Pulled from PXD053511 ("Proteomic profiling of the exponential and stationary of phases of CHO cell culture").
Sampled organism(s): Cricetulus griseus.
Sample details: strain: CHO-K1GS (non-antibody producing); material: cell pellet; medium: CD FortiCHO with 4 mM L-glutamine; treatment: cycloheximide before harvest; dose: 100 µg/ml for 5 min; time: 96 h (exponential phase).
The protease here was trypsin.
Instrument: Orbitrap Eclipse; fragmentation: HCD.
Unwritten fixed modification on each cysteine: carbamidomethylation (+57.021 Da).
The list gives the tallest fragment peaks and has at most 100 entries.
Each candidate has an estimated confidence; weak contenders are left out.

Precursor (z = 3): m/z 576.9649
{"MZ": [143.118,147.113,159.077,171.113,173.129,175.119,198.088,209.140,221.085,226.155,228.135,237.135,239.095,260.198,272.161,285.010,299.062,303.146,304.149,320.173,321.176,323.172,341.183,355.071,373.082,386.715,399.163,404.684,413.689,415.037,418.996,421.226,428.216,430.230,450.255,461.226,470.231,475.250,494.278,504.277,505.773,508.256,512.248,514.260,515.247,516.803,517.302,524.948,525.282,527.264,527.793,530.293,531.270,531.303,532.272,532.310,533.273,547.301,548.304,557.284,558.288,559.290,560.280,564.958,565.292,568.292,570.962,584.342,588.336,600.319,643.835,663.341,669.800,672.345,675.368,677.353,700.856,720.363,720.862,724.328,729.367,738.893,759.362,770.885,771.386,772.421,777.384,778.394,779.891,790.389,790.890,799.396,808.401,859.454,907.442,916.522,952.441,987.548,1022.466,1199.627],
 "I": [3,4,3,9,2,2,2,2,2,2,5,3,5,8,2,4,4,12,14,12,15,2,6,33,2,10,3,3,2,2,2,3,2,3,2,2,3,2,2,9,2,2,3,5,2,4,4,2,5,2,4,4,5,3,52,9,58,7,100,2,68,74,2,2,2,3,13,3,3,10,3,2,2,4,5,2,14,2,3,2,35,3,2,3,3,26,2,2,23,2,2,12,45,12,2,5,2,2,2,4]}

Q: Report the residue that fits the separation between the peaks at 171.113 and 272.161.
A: Observed difference: 101.048. Matching residue: threonine (T). Residue mass: 101.048.

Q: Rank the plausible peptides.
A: LGTGGGSPDKSPSAQELK [very high, 99%]

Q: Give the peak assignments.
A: [(143.118, "a(2)"), (147.113, "y(1)"), (171.113, "b(2)"), (260.198, "y(2)"), (272.161, "b(3)"), (341.183, "int PDK"), (386.715, "y(7)++"), (421.226, "y(8)-H2O++"), (428.216, "int SPDK"), (430.230, "y(8)++"), (470.231, "b(11)-H2O++"), (494.278, "y(9)++"), (512.248, "b(7)-H2O"), (517.302, "y(4)"), (570.962, "prec-H2O+++"), (588.336, "y(5)"), (600.319, "y(11)++"), (643.835, "y(12)++"), (663.341, "y(13)-H2O++"), (672.345, "y(13)++"), (675.368, "y(6)"), (700.856, "y(14)++"), (720.363, "y(15)-H2O++"), (720.862, "y(15)-H2O++ isotope"), (724.328, "b(9)-H2O"), (729.367, "y(15)++"), (770.885, "y(16)-H2O++"), (771.386, "y(16)-H2O++ isotope"), (772.421, "y(7)"), (779.891, "y(16)++"), (799.396, "y(17)-H2O++"), (808.401, "y(17)++"), (859.454, "y(8)"), (987.548, "y(9)"), (1199.627, "y(11)")]

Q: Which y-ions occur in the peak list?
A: y1, y2, y4, y5, y6, y7, y8, y9, y11, y12, y13, y14, y15, y16 and y17.

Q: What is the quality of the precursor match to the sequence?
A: The theoretical m/z is 576.9636, which gives an error of +2.2 ppm.

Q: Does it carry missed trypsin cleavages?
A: Missed cleavage count: 1; located after K10.

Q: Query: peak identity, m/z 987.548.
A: Peak at m/z 987.548, assigned y(9): the last 9 residues (KSPSAQELK), charge 1+.